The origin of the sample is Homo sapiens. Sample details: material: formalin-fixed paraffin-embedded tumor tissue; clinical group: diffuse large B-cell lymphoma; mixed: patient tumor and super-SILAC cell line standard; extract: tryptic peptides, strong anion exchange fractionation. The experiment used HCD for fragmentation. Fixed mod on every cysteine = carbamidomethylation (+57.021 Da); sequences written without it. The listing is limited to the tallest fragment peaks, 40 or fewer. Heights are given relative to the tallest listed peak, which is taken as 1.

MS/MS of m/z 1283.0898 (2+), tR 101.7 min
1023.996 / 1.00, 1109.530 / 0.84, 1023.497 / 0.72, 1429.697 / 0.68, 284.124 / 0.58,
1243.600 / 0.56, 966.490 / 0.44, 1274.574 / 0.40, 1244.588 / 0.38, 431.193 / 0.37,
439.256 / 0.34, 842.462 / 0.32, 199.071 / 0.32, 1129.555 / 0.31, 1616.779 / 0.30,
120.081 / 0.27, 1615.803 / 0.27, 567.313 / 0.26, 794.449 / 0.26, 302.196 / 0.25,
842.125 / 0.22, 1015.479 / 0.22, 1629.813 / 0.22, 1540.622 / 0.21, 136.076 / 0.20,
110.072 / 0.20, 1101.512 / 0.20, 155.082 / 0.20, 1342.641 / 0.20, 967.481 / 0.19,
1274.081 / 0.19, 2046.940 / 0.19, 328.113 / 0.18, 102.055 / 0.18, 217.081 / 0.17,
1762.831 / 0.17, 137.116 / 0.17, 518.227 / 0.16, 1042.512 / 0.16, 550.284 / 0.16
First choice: ESESSPGEFSVSVNNRAQ(deam)RGPCLG (45%) or ESESSPGEFSVSVNN(deam)RAQRGPCLG (35%) or ESESSPGEFSVSVNNR(cit)AQRGPCLG (10%)
The doubt is over which residue is modified.
From protein: GRB2-related adapter protein-like (GRAPL, Q8TC17)
Organism: Homo sapiens
Measured neutral mass: 2564.165 Da
Peak annotations (top candidate):
| m/z | ion |
|---|---|
| 102.055 | a1 |
| 120.081 | immonium F |
| 199.071 | b2-H2O |
| 217.081 | b2 |
| 284.124 | int PGE |
| 328.113 | b3-H2O |
| 431.193 | int PGEF |
| 518.227 | int PGEFS |
| 1023.497 | y19^2 |
| 1023.996 | y19^2+i |
| 1101.512 | y21-H2O^2 |
| 1129.555 | y10 |
| 1243.600 | y11 |
| 1274.081 | p-H2O^2 |
| 1274.574 | p-NH3^2 |
| 1429.697 | y13 |
| 1615.803 | y15 |